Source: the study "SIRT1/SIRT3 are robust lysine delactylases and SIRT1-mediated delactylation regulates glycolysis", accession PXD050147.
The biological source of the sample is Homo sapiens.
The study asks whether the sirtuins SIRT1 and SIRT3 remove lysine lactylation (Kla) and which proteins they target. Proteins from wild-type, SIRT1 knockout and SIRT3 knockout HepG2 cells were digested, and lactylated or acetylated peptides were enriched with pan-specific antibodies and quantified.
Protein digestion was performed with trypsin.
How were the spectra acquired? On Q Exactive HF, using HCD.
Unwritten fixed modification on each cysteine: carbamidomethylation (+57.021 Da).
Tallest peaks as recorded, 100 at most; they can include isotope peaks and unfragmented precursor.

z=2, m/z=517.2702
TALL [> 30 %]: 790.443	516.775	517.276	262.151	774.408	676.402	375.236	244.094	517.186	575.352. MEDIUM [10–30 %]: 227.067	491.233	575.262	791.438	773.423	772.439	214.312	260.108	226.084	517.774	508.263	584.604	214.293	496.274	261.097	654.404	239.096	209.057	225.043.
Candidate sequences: {"DQNTK[+72.0211]LSR": 0.90}
Modifications: lactylation on K5 | Molecular formula: C41H72N14O17 | Calculated mass: 1032.5200 Da | Error: +5.7 ppm | Bonds covered: 5 of 7 | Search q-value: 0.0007 | Source protein: Ras-associated and pleckstrin homology domains-containing protein 1 (RAPH1, Q70E73) | Protein's organism: Homo sapiens | Measured neutral mass: 1032.526 Da
Ion assignments:
226.084 b2-H2O
227.067 b2-NH3
244.094 b2
262.151 y2
375.236 y3
508.263 prec-H2O++
575.352 y4
676.402 y5
772.439 y6-H2O
773.423 y6-NH3
790.443 y6